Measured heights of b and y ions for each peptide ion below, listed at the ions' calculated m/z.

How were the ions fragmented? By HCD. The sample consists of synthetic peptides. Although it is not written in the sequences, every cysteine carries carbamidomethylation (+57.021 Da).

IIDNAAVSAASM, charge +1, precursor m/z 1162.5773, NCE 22
926.494;100 [b10]
697.388;98 [b7]
598.320;52 [b6]
855.457;52 [b9]
1013.526;37 [b11]
784.420;28 [b8]
527.282;18 [b5]
565.265;16 [y6]
636.302;16 [y7]
707.339;6 [y8]
466.197;5 [y5]
821.382;3 [y9]
936.409;3 [y10]

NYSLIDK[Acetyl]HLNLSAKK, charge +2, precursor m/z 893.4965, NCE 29
1195.679;100 [y10]
278.114;88 [b2]
754.943;81 [y13(2+)]
910.547;56 [y8]
1308.763;55 [y11]
1080.652;54 [y9]
660.404;33 [y6]
773.488;33 [y7]
1508.880;32 [y13]
433.277;30 [y4]
836.475;28 [y14(2+)]
365.146;27 [b3]
711.427;26 [y12(2+)]
275.208;24 [y2]
1126.589;22 [b9]
1013.505;21 [b8]
1353.716;21 [b11]
147.113;20 [y1]
654.885;19 [y11(2+)]
1421.848;18 [y12]
546.361;17 [y5]
478.230;16 [b4]
346.245;15 [y3]
1240.632;15 [b10]
1440.748;13 [b12]
1511.785;13 [b13]
591.314;7 [b5]
540.830;6 [y9(2+)]
598.343;6 [y10(2+)]
706.341;6 [b6]
820.444;4 [b14(2+)]

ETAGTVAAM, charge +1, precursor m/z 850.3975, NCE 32
221.095;100 [y2]
460.204;100 [b5]
559.272;87 [b6]
231.098;80 [b2]
359.156;80 [b4]
302.135;67 [b3]
150.058;60 [y1]
630.309;47 [b7]
391.201;33 [y4]

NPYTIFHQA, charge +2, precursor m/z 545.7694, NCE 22
488.748;100 [y8(2+)]
716.373;70 [y6]
502.241;61 [y4]
615.325;48 [y5]
879.436;43 [y7]
375.166;31 [b3]
501.246;27 [b8(2+)]
212.103;23 [b2]
440.222;23 [y7(2+)]
355.172;21 [y3]
218.114;15 [y2]
476.214;15 [b4]
873.425;9 [b7]
976.489;6 [y8]
589.298;5 [b5]
736.366;5 [b6]
308.166;3 [y5(2+)]
437.216;3 [b7(2+)]

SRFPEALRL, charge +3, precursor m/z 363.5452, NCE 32
391.209;100 [b3]
244.140;83 [b2]
472.324;66 [y4]
401.287;38 [y3]
288.203;26 [y2]
601.367;16 [y5]
132.102;15 [y1]
617.304;11 [b5]

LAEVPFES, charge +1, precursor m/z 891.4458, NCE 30
479.214;100 [y4]
314.171;63 [b3]
185.128;31 [b2]
382.161;10 [y3]
578.282;7 [y5]
235.092;6 [y2]
413.239;6 [b4]
510.292;2 [b5]

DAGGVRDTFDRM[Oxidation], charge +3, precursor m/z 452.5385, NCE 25
585.272;100 [y10(2+)]
166.053;13 [y1]
187.071;12 [b2]
556.761;11 [y9(2+)]
336.159;5 [b7(2+)]
620.791;4 [y11(2+)]
437.181;3 [y3]
478.716;3 [y7(2+)]
528.251;3 [y8(2+)]
322.154;2 [y2]
584.250;2 [y4]
244.093;1 [b3]

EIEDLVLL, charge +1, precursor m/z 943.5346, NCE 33
487.203;100 [b4]
600.288;49 [b5]
243.134;37 [b2]
372.177;18 [b3]
699.356;18 [b6]
245.186;6 [y2]

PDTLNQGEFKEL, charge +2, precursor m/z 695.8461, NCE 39
213.087;100 [b2]
314.135;79 [b3]
389.239;22 [y3]
132.102;16 [y1]
536.308;13 [y4]
541.262;8 [b5]
427.219;7 [b4]
669.320;6 [b6]
855.384;6 [b8]
1178.605;5 [y10]
722.372;4 [y6]
726.342;4 [b7]
964.473;4 [y8]

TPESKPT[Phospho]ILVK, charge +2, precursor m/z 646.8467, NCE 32
147.113;100 [y1]
596.323;96 [y10(2+)]
246.181;74 [y2]
543.277;73 [b5]
199.108;69 [b2]
328.150;41 [b3]
965.543;37 [y8]
415.182;32 [b4]
472.349;31 [y4]
359.265;30 [y3]
750.416;27 [y6]